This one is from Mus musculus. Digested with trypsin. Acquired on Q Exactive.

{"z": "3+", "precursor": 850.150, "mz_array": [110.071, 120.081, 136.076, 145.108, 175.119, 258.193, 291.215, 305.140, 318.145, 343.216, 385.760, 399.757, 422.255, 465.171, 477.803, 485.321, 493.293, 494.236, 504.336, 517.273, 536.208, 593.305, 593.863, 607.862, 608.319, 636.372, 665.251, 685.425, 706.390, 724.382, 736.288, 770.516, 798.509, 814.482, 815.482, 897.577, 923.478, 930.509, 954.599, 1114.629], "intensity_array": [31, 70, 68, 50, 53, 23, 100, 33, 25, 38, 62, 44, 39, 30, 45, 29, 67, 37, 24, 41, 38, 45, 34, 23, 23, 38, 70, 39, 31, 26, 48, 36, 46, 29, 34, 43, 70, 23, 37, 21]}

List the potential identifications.
[iTRAQ4plex]-K[iTRAQ4plex]GPNIVGPYGILQPFADAMK[iTRAQ4plex] (99%)

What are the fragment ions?
immonium F (120.081), immonium Y (136.076), tag ion (145.108), y1 (291.215), internal-GPY (318.145), b4^2+ (343.216), b5^2+ (399.757), y2 (422.255), b7^2+ (477.803), y3 (493.293), b9^2+ (607.862), y4 (608.319), b10^2+ (636.372), b4 (685.425), a5 (770.516), b5 (798.509), b6 (897.577), y7 (923.478), b7 (954.599)

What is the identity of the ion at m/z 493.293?
The ion y3 accounts for m/z 493.293: the last 3 residues (AMK), charge 1+.

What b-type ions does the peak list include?
b4, b5, b6, b7, b9 and b10.

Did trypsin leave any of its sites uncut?
The missed-cleavage count is 1, with no cut after K1.